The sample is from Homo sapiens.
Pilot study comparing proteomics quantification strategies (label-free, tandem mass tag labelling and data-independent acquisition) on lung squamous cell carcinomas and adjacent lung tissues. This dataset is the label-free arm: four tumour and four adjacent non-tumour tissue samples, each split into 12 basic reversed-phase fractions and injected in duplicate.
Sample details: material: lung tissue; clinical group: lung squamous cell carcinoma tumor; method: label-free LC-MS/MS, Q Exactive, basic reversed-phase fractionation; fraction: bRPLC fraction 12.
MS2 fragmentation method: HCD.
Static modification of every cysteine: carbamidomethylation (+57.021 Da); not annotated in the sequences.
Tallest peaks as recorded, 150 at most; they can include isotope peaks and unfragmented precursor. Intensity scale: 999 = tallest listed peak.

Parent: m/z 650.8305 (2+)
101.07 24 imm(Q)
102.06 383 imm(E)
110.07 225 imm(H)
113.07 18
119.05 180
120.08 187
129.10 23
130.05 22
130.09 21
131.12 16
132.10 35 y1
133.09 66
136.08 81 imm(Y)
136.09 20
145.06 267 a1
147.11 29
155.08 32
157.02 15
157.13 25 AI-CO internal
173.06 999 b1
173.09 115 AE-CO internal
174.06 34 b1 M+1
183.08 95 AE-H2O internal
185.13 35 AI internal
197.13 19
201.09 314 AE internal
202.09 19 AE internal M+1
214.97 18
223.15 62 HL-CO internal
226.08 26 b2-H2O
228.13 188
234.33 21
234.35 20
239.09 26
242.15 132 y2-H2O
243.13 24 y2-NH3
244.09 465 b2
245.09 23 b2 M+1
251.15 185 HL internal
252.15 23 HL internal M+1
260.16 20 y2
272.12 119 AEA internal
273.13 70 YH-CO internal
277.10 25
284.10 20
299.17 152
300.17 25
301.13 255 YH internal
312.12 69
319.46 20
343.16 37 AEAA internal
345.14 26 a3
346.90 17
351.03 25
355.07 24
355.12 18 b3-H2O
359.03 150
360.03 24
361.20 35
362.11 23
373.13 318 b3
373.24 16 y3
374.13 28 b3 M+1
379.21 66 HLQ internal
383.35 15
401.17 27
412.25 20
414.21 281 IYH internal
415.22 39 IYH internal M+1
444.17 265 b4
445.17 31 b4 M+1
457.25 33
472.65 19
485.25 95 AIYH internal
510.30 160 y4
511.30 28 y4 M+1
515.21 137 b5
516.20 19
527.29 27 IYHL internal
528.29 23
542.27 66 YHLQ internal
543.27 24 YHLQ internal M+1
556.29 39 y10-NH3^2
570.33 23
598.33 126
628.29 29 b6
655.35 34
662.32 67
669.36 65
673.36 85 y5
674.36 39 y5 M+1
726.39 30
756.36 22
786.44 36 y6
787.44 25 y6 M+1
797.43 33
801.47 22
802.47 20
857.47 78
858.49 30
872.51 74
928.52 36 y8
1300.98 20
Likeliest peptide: (carb)-EAEAAIYHLQL
Estimated confidence: high, 99%
Modified residues: carbamylation on the N-terminus; Elemental formula: C58H89N15O19; Calculated mass: 1299.6459 Da; Error: +0.4 ppm; Cleavages seen: 10 of 10; Organism: Homo sapiens; Observed mass: 1299.646 Da; Residues whose order the peaks leave open: none